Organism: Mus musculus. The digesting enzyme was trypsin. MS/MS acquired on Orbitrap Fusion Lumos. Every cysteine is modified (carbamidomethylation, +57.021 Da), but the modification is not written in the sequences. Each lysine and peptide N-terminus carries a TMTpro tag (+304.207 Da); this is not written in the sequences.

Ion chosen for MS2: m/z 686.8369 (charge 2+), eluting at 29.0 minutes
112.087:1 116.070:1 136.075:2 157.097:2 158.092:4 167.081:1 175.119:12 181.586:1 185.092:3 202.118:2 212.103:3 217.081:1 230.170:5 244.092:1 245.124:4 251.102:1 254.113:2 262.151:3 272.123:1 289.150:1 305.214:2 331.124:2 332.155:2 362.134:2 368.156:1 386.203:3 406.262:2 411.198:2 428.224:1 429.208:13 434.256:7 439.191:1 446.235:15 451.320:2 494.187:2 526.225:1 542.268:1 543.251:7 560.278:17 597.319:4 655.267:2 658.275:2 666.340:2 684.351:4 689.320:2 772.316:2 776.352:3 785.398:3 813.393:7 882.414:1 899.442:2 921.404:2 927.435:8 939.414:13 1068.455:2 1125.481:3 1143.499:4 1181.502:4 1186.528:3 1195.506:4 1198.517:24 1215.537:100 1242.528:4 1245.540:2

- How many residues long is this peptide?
  It has 9 residues.

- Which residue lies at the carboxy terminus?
  R, arginine.

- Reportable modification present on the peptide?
  Modifications to report: none.

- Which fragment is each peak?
  * 175.119 = y1
* 262.151 = y2
* 446.235 = y4
* 560.278 = y5
* 689.320 = y6
* 776.352 = y7
* 939.414 = y8
* 434.256 = b1
* 597.319 = b2
* 684.351 = b3
* 813.393 = b4
* 927.435 = b5
* 158.092 = y1-NH3
* 245.124 = y2-NH3
* 332.155 = y3-NH3
* 428.224 = y4-H2O
* 429.208 = y4-NH3
* 542.268 = y5-H2O
* 543.251 = y5-NH3
* 921.404 = y8-H2O
* 666.340 = b3-H2O
* 406.262 = a1
* 785.398 = a4
* 899.442 = a5
* 157.097 = internal PS-CO
* 167.081 = internal PS-H2O
* 185.092 = internal PS
* 212.103 = internal NP
* 217.081 = internal SE
* 244.092 = internal EN
* 251.102 = internal YS
* 254.113 = internal PSS-H2O
* 272.123 = internal PSS
* 331.124 = internal SEN
* 494.187 = internal YSEN
* 112.087 = Imm-R-NH3
* 136.075 = Imm-Y
* 305.214 = tag ion

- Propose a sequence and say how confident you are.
  EYSENPSSR
How sure: confident, 99%
Next best: -